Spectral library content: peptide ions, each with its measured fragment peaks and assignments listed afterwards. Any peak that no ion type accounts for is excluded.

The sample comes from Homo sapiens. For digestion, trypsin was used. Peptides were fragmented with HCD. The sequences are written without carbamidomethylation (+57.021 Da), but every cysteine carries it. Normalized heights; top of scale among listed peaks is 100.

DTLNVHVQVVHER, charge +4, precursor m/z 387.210
110.072; 44 H immonium
175.119; 25 y1
189.087; 84 a2
209.140; 19 int. VH-CO
217.082; 30 b2
221.114; 22 y3^2
228.135; 34 int. LN
237.135; 38 int. VH
304.162; 23 y2
335.187; 22 y8^3
351.178; 15 int. NVH
368.208; 24 y9^3
375.698; 12 y6-NH3^2
406.224; 54 y10^3
433.747; 28 y7^2
441.221; 93 y3
443.918; 38 y11^3
464.261; 15 int. LNVH
502.276; 100 y8^2
540.289; 40 y4
551.811; 33 y9^2
600.315; 12 y10-NH3^2
608.832; 59 y10^2
639.357; 34 y5
767.416; 53 y6
866.486; 39 y7
Est. probability: 0.99

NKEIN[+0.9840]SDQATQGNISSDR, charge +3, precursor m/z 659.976
175.119; 16 y1
226.119; 9 b2-NH3
230.114; 8 int. TQ
243.147; 8 b2
354.178; 5 b3-H2O
372.189; 14 b3
377.178; 14 y3
401.685; 5 b7^2
429.708; 9 y8-H2O^2
464.211; 65 y4
485.273; 13 b4
489.238; 5 y9^2
501.232; 8 b9^2
542.752; 5 b10-H2O^2
577.296; 21 y5
600.302; 9 b5
653.973; 6 precursor-H2O^3
687.331; 6 b6
691.339; 21 y6
731.334; 9 y7-NH3
748.359; 100 y7
802.360; 17 b7
858.408; 5 y8-H2O
859.394; 18 y8-NH3
876.418; 38 y8
930.417; 11 b8
960.438; 6 y9-NH3
977.467; 34 y9
1001.460; 14 b9
1031.472; 5 y10-NH3
1048.507; 12 y10
1102.509; 7 b10
Est. probability: 0.99

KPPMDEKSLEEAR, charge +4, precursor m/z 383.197
102.055; 53 E immonium
104.053; 51 M immonium
158.092; 22 y1-NH3
175.119; 63 y1
179.098; 12 y3-H2O^2
209.129; 24 b2-NH3
226.155; 45 b2
229.129; 11 y2-NH3
246.156; 100 y2
323.208; 41 b3
357.188; 25 y3-H2O
375.198; 81 y3
416.730; 13 y7^2
486.232; 20 y4-H2O
504.242; 22 y4
538.765; 21 y9^2
617.324; 16 y5
686.346; 20 y6-H2O
704.357; 48 y6
Est. probability: 0.99